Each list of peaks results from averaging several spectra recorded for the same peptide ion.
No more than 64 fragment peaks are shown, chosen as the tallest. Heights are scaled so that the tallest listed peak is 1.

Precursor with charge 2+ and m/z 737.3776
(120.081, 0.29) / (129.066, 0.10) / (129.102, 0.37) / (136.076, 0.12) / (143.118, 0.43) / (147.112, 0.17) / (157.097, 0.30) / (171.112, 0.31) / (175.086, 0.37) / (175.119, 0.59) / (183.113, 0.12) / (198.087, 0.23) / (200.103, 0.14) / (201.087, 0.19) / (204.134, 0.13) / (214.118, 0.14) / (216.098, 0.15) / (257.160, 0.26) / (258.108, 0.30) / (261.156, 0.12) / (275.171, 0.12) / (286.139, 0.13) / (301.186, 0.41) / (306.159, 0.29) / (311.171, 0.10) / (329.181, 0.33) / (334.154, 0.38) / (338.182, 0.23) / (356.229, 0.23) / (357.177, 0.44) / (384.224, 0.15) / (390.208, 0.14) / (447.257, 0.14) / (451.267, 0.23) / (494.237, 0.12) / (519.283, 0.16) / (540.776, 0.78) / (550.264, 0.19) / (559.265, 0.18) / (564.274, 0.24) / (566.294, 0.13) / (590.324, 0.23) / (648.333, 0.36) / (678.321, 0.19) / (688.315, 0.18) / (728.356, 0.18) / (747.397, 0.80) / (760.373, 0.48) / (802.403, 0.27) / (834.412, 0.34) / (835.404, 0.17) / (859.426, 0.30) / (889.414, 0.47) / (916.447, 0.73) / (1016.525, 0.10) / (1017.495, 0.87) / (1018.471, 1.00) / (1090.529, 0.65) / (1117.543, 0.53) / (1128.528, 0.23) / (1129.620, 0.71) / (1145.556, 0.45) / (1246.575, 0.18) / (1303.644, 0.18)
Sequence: VAGGVAGQGVQSAMNK
Confidence: secure, 99%
Could also be: none in contention
Calculated monoisotopic mass: 1472.7406 Da
Intensity explained: 18%
Source protein: Outer membrane lipoprotein SlyB (slyB, P0A905)
Residues: 93-108
Order taken from the database: V1-A2, G3-V5, A6-Q8, G9-V10, S12-M14
Fragment ions: y1-H2O = 129.10 | a2 = 143.12 | y1 = 147.11 | b2 = 171.11 | y2 = 261.16 | a5 = 356.23 | b5 = 384.22 | y5 = 550.26 | y6 = 678.32 | y8 = 834.41 | y8+i = 835.40 | y11 = 1090.53 | y14 = 1303.64

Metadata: The biological source of the sample is Escherichia coli. MS/MS fragmentation: HCD.